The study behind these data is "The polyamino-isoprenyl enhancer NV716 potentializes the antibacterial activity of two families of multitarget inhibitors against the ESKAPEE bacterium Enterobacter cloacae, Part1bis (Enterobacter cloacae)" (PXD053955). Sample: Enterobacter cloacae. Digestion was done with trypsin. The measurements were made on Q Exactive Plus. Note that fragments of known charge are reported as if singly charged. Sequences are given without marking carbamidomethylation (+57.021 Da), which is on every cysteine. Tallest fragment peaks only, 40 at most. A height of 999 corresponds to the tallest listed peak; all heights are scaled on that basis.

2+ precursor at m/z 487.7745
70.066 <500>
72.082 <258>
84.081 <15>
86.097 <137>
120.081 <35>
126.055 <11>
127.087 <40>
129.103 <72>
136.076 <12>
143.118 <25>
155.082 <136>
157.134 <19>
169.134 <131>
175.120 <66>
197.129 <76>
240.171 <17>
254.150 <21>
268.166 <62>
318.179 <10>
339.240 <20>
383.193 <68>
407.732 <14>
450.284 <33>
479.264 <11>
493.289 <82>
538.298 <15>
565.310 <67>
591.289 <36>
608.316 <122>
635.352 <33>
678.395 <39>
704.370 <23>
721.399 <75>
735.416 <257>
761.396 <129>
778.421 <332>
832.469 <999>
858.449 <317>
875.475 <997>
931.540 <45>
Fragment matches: 175.120 y1 +R | 493.289 y3 +FK(carb) | 608.316 y4 +D | 721.399 y5 +L | 778.421 y6 +G | 875.475 y7 +P | 197.129 b2 +VP | 254.150 b3 +G | 591.289 y4-NH3 | 704.370 y5-NH3 | 761.396 y6-NH3 | 858.449 y7-NH3 | 169.134 a2 | 479.264 precursor-NH3 2+ | 127.087 internal PG-CO | 155.082 internal PG | 268.166 internal PGL | 383.193 internal PGLD | 70.066 immonium P | 72.082 immonium V | 86.097 immonium L/I | 120.081 immonium F
Ranking:
* VPGLDFK(carb)R, probability 0.85
* something unlisted, probability 0.15
Modifications: carbamylation on K7; Molecular formula: C44H71N13O12; Theoretical neutral mass: 973.5345 Da; Error: -0.1 ppm; Matched intensity: 68%; Neutral mass: 973.534 Da; Residues whose order the peaks leave open: F6-K7